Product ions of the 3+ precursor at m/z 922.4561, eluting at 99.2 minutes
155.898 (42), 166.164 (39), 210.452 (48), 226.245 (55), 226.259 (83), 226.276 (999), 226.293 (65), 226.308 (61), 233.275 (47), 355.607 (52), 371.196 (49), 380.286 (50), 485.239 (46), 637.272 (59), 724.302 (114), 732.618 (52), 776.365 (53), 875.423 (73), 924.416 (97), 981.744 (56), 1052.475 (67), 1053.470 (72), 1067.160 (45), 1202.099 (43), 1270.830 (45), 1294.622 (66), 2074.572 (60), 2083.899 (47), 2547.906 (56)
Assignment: LAYGDNAAVLAEGQVAAVQSLSGTGSC(cam)R (prob. 0.60); anything else (prob. 0.40)
Precursor neutral mass: 2764.346 Da
Peak assignments:
637.272  y6
724.302  y7
875.423  b9
924.416  y9
1052.475  y10
1053.470  y10+i

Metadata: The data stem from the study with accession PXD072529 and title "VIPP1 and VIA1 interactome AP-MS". The study's record names Synechocystis sp. PCC 6803 and Chlamydomonas reinhardtii. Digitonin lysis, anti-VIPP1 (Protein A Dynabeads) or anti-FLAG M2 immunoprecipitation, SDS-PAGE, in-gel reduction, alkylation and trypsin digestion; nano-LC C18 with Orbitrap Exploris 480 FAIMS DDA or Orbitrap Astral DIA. The sample: extract: co-immunoprecipitation eluate, in-gel trypsin digest. The digesting enzyme was trypsin. Peptide fragmentation: HCD.